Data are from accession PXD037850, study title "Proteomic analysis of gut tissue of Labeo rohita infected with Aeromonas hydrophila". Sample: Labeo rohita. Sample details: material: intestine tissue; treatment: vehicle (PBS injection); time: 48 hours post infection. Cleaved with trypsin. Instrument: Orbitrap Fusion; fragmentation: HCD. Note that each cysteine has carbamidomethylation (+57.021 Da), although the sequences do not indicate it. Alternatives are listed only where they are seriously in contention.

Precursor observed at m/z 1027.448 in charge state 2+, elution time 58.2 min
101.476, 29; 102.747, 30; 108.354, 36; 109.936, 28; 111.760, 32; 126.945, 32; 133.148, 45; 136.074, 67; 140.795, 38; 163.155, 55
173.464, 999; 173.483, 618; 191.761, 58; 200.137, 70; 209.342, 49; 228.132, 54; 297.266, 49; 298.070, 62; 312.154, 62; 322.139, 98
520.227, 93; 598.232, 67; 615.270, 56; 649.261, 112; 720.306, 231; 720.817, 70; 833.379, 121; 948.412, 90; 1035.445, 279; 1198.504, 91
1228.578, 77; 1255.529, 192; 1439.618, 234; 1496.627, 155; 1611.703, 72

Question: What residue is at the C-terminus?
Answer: Arginine, R.

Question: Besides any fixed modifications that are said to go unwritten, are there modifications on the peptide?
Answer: No, none to report.

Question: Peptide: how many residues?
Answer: 19 amino acid residues.

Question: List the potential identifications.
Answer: DTINNGPSGYSDLAECANR [0.99]

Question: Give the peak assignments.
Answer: 520.227 (y4) | 649.261 (y5) | 720.306 (y6) | 833.379 (y7) | 948.412 (y8) | 1035.445 (y9) | 1198.504 (y10) | 1255.529 (y11) | 1439.618 (y13) | 1496.627 (y14) | 615.270 (b6) | 312.154 (b3-H2O) | 200.137 (internal IN-CO) | 228.132 (internal IN) | 136.074 (imm(Y))

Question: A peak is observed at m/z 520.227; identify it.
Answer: What appears at m/z 520.227 is y4, namely the last 4 residues (CANR), charge 1+.

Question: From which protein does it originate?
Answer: exo-alpha-sialidase (ROHU_020458, A0A498NC87), residues 227 to 245.